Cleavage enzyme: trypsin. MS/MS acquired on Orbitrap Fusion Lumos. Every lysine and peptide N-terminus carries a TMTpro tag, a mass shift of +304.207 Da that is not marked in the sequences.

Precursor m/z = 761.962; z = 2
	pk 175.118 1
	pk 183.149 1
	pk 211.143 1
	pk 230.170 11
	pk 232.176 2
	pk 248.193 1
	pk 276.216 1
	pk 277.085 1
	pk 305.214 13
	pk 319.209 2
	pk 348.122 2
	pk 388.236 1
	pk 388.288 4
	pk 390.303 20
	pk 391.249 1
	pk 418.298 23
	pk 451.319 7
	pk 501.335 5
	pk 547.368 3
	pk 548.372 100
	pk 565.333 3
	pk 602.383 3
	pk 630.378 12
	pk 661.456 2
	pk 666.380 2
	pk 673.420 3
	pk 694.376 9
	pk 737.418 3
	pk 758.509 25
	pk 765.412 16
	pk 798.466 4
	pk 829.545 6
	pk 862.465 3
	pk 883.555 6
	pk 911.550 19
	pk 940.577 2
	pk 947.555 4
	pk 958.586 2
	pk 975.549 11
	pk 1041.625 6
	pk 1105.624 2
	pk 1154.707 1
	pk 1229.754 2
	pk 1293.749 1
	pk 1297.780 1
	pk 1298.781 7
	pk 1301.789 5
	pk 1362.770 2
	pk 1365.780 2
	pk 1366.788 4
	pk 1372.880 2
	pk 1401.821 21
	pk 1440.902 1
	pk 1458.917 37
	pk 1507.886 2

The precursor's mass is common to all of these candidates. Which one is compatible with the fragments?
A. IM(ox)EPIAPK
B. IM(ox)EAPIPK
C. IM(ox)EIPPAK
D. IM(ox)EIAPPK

It is B, IM(ox)EAPIPK. In terms of matched b and y ions, the counts are 9 for A, 13 for B, 7 for C and 9 for D.

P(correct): 99%
Annotated peaks: 183.15 [PI-CO internal] | 211.14 [PI internal] | 277.09 [M(ox)E internal] | 305.21 [cleaved tag] | 348.12 [M(ox)EA internal] | 390.30 [a1] | 418.30 [b1] | 451.32 [y1] | 501.34 [b2-CH4SO] | 548.37 [y2] | 565.33 [b2] | 630.38 [b3-CH4SO] | 661.46 [y3] | 666.38 [a3] | 694.38 [b3] | 737.42 [a4] | 758.51 [y4] | 765.41 [b4] | 798.47 [b5-CH4SO] | 829.55 [y5] | 862.47 [b5] | 911.55 [b6-CH4SO] | 940.58 [y6-H2O] | 947.56 [a6] | 958.59 [y6] | 975.55 [b6] | 1041.63 [y7-CH4SO] | 1105.62 [y7]